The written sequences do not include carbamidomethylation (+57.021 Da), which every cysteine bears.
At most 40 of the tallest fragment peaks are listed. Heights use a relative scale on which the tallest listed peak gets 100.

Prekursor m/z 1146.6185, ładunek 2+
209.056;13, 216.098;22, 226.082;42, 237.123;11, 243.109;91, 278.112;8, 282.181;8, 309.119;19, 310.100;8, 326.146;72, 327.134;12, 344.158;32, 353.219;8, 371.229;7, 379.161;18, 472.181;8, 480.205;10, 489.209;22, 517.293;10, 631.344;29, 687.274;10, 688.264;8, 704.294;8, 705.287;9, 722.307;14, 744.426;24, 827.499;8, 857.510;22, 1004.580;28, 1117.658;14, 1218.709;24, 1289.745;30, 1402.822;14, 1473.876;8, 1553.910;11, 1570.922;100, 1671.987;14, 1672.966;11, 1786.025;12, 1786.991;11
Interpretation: NQTYNTPALATLFLLNEQLK
How sure: very strong
Calculated mass: 2291.2161 Da
Error: +2.7 ppm
Share of listed intensity explained: 86%
Cleavages seen: 15 of 19
Residues whose order the peaks leave open: N1-Q2, E17-K20
Fragment annotation: 517.29 (y4), 631.34 (y5), 744.43 (y6), 857.51 (y7), 1004.58 (y8), 1117.66 (y9), 1218.71 (y10), 1289.75 (y11), 1402.82 (y12), 1473.88 (y13), 1570.92 (y14), 1671.99 (y15), 1786.03 (y16), 243.11 (b2), 344.16 (b3), 722.31 (b6), 371.23 (y3-NH3), 1553.91 (y14-NH3), 226.08 (b2-NH3), 326.15 (b3-H2O), 327.13 (b3-NH3), 489.21 (b4-H2O), 704.29 (b6-H2O), 705.29 (b6-NH3), 216.10 (int NT), 278.11 (int YN), 282.18 (int PAL), 353.22 (int PALA), 379.16 (int TYN)

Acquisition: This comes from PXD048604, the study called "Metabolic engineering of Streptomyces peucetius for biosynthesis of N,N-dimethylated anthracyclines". Biological source: Streptomyces peucetius subsp. caesius. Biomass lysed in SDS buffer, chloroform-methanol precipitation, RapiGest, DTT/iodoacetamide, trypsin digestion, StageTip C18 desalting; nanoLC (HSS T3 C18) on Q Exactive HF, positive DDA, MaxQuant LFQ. The peptides result from digestion with trypsin. Acquisition: HCD on Q Exactive HF.